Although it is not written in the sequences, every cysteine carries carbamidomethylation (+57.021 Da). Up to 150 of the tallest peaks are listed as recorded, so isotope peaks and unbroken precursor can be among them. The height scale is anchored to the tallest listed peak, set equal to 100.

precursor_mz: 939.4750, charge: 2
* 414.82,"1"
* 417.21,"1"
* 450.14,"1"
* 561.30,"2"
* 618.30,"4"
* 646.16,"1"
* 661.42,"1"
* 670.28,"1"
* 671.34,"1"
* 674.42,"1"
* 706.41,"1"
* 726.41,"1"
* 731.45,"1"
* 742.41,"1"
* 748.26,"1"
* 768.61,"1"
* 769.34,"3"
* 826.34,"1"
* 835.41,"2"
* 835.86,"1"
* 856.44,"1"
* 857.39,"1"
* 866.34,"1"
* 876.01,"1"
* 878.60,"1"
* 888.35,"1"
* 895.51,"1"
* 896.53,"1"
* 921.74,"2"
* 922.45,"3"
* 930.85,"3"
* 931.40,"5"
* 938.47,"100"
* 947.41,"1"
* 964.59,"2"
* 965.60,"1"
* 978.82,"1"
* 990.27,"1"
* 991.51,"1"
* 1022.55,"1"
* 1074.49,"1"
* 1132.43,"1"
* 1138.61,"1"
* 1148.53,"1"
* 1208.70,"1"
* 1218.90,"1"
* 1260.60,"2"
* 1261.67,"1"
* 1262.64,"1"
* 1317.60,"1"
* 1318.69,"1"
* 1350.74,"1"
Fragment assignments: {"450.14": "b4", "561.30": "y5", "618.30": "y6", "670.28": "b6", "731.45": "y7", "835.41": "y15 2+", "856.44": "b8", "857.39": "b8 M+1", "930.85": "precursor-H2O 2+", "931.40": "precursor-NH3 2+", "1022.55": "y9", "1208.70": "y11", "1260.60": "b11", "1261.67": "b11 M+1", "1317.60": "b12", "1318.69": "b12 M+1"}
Sequences that fit:
  AHQLGYADQYLGPPGYK | 99%
Mods: none
Mass error: +13.1 ppm
Explained intensity: 16%
Bond coverage: 7 of 16
Protein's organism: Desulfococcus multivorans
Measured neutral mass: 1876.935 Da
Residues the ladder does not order: A1-H2, Q3-L4, G5-Y6, A7-D8, Q9-Y10, P13-K17

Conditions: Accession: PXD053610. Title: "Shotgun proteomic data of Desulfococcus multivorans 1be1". The sample was prepared from Desulfococcus multivorans DSM 2059. Conditions of this sample: strain: 1be1 (DSM 2059); material: cells; extract: whole-cell lysate, tryptic digest (soluble proteins, shotgun). Enzymatic digestion was performed using trypsin. Acquisition instrument: Bruker Daltonics amaZon series. Low-resolution MS/MS; allow 0.5 m/z on fragment masses.